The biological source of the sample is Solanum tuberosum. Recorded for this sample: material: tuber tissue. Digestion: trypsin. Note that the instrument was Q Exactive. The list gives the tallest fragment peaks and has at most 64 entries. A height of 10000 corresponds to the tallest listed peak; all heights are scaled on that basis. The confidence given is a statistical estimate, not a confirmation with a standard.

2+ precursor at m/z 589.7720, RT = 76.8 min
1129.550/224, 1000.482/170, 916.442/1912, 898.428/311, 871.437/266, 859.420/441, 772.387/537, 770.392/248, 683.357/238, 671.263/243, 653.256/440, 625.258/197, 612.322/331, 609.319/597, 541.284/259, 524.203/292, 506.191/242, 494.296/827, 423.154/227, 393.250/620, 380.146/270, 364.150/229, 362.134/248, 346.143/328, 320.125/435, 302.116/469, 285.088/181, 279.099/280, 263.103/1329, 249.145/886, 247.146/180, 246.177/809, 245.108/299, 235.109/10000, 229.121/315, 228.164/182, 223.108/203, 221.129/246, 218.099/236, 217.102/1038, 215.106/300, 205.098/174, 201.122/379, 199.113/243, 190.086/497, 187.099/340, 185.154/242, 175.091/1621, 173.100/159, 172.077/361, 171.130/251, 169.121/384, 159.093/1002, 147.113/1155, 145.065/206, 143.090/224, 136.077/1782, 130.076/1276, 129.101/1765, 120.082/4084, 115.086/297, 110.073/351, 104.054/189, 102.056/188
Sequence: DFGSYDTFVK
How sure: 99%
Runners-up: n/a
Modified residues: none | Chemical formula: C55H75N11O18 | Theoretical neutral mass: 1177.5292 Da | Precursor mass error: +0.2 ppm | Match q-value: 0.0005
Explained peaks:
235.109 → a2
120.082 → immonium F
916.442 → y8
136.077 → immonium Y
129.101 → y1-H2O
263.103 → b2
147.113 → y1
494.296 → y4
246.177 → y2
393.250 → y3
609.319 → y5
772.387 → y6
302.116 → b3-H2O
859.420 → y7
320.125 → b3
346.143 → int(DTF-H2O)
898.428 → y8-H2O
279.099 → int(YD)
380.146 → int(YDT)
362.134 → int(YDT-H2O)
364.150 → int(DTF)
423.154 → int(GSYD)
247.146 → int(FV)
205.098 → int(FG)